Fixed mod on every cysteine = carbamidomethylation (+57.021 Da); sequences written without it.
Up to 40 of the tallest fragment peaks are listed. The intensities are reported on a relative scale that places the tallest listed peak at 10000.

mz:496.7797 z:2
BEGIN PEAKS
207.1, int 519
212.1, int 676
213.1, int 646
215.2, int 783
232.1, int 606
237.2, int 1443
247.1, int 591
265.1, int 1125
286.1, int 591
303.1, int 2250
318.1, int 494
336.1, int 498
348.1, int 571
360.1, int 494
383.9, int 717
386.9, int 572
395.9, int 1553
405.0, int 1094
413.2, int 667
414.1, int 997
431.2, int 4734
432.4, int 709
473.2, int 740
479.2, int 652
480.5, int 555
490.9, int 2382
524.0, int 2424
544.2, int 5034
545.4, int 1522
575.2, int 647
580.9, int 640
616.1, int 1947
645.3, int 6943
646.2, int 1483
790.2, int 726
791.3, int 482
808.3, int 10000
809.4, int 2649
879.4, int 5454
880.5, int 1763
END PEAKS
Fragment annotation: 232.1 [y2] | 303.1 [y3] | 431.2 [y4] | 544.2 [y5] | 645.3 [y6] | 808.3 [y7] | 405.0 [y7^2] | 879.4 [y8] | 348.1 [b3] | 286.1 [y3-NH3] | 413.2 [y4-H2O] | 414.1 [y4-NH3] | 432.4 [y4 13C] | 545.4 [y5 13C] | 646.2 [y6 13C] | 809.4 [y7 13C] | 880.5 [y8 13C]
Best hit: IAYTLQAGR
ID confidence: 0.99
Modified residues: none; Formula: C44H73N13O13; Cleavages seen: 7 of 8; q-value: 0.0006; Species: Bacillus subtilis; Precursor neutral mass: 991.545 Da

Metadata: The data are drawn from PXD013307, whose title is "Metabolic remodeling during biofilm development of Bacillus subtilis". Taxonomy: Bacillus subtilis subsp. subtilis NCIB 3610 = ATCC 6051 = DSM 10. Conditions of this sample: strain: NCIB 3610; material: pellicle biofilm cells; time: 32 h. Proteolytic enzyme: trypsin. The spectra were recorded with HCD fragmentation. Expect fragment mass errors of up to 0.5 m/z.